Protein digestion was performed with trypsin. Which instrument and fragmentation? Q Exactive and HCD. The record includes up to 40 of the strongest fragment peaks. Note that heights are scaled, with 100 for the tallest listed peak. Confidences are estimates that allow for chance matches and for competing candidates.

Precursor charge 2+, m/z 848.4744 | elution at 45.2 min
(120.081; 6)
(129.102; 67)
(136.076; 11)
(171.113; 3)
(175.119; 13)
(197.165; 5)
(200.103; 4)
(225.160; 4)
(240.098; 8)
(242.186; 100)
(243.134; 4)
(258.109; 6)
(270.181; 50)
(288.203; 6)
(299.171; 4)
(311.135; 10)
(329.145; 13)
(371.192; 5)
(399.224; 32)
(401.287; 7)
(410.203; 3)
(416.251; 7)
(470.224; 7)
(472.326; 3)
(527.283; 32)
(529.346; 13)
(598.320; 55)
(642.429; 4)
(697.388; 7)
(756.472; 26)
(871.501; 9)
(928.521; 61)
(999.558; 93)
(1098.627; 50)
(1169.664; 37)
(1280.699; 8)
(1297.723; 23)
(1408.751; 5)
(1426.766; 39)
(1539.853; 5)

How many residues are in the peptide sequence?
Residues: 16.

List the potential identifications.
(cam)-LLDQAVAGDNIGALLR, 0.90

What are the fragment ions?
171.11 [b1], 175.12 [y1], 200.10 [int(QA)], 288.20 [y2], 299.17 [int(QAV)], 399.22 [b3], 401.29 [y3], 472.33 [y4], 527.28 [b4], 529.35 [y5], 598.32 [b5], 642.43 [y6], 697.39 [b6], 756.47 [y7], 871.50 [y8], 928.52 [y9], 999.56 [y10], 1098.63 [y11], 1169.66 [y12], 1280.70 [y13-NH3], 1297.72 [y13], 1408.75 [b14]

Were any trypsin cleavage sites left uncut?
The peptide contains none.